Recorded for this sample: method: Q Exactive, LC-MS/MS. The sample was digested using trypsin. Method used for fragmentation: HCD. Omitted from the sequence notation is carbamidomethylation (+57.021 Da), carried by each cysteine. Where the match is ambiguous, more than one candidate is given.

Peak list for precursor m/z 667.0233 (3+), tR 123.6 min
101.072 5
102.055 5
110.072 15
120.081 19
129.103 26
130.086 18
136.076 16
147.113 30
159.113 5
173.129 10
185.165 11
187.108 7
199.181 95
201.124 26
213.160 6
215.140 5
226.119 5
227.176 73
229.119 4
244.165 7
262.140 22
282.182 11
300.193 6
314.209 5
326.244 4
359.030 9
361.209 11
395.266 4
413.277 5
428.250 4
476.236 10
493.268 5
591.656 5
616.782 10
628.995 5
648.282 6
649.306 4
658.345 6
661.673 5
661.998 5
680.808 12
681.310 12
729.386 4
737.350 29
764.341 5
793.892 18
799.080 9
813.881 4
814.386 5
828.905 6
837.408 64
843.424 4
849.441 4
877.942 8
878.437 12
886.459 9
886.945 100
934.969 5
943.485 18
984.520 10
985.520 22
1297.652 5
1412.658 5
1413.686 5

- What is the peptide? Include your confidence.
  ILVSLLQANRNEGDDVDK (confident)

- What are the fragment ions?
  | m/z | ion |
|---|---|
| 147.113 | y1 |
| 262.140 | y2 |
| 361.209 | y3 |
| 476.236 | y4 |
| 648.282 | y6 |
| 616.782 | y11²⁺ |
| 680.808 | y12²⁺ |
| 737.350 | y13²⁺ |
| 793.892 | y14²⁺ |
| 837.408 | y15²⁺ |
| 886.945 | y16²⁺ |
| 943.485 | y17²⁺ |
| 227.176 | b2 |
| 326.244 | b3 |
| 413.277 | b4 |
| 129.103 | y1-H2O |
| 130.086 | y1-NH3 |
| 877.942 | y16-H2O²⁺ |
| 878.437 | y16-NH3²⁺ |
| 934.969 | y17-NH3²⁺ |
| 395.266 | b4-H2O |
| 199.181 | a2 |
| 159.113 | int VS-CO |
| 173.129 | int SL-CO |
| 185.165 | int LV-CO |
| 187.108 | int VS |
| 201.124 | int SL |
| 213.160 | int LV |
| 282.182 | int LVS-H2O |
| 300.193 | int LVS |
| 314.209 | int SLL |
| 101.072 | Imm-Q |
| 102.055 | Imm-E |
| 681.310 | y12²⁺ isotope |

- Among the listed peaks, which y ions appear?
  y1, y2, y3, y4, y6, y11, y12, y13, y14, y15, y16 and y17.

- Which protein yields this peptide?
  Annexin A13 (ANXA13, P27216), residues 151 to 168.

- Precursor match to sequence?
  The error is +4.9 ppm, given a calculated m/z of 667.0200.